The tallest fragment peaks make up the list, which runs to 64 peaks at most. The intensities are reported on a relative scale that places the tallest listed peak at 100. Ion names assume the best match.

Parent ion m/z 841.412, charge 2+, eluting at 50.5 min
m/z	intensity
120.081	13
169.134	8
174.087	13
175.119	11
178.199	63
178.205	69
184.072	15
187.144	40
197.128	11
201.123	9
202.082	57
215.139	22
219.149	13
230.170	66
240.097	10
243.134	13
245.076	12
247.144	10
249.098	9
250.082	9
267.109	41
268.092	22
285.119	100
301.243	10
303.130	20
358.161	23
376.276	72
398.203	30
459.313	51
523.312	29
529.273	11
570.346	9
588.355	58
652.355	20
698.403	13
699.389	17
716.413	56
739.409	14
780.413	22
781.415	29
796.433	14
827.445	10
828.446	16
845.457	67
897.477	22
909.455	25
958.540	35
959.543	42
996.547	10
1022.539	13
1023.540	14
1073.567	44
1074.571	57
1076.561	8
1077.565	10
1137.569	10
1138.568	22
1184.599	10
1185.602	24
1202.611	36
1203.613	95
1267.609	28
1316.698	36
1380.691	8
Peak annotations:
a2	174.087
b2-H2O	184.072
b2	202.082
cleaved tag	230.170
b3-H2O	285.119
b3	303.130
internal IED	358.161
y1	376.276
b4-H2O	398.203
y2-CH4SO	459.313
y2	523.312
y3-CH4SO	588.355
y3	652.355
y4-CH4SO	716.413
y4	780.413
y5-CH4SO	845.457
y5	909.455
y6-CH4SO	958.540
y6-CH4SO isotope	959.543
y6	1022.539
y6 isotope	1023.540
y7-CH4SO	1073.567
y7-CH4SO isotope	1074.571
y7	1137.569
y8-CH4SO	1202.611
Peptide matches:
1) NSTIEDLEQEM[Oxidation]K[TMT6plex]	99%
Chemical formula: C66[13C]4H117N16[15N]O28S
Calculated mass: 1680.8079 Da
Explained intensity: 55%
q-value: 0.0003
Source protein: GRIP and coiled-coil domain-containing protein 2 (Gcc2, Q8CHG3)
Position in protein: 1172-1183
Protein's organism: Mus musculus
Neutral mass: 1680.809 Da
Residues whose order the peaks leave open: N1-S2, I4-E5

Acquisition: Taxonomy: Mus musculus. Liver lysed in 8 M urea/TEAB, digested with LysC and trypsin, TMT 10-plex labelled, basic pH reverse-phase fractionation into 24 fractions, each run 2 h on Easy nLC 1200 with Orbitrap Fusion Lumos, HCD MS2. Sample details: run type: fraction series; material: liver; genotype: Hlcs floxed; time: 24 h fasted; tmt mix: eGFP-injected control and iCre-injected Hlcs liver knockout; fraction: 20. Protease used: trypsin. The measurements used Orbitrap Fusion Lumos as the mass spectrometer and HCD for fragmentation.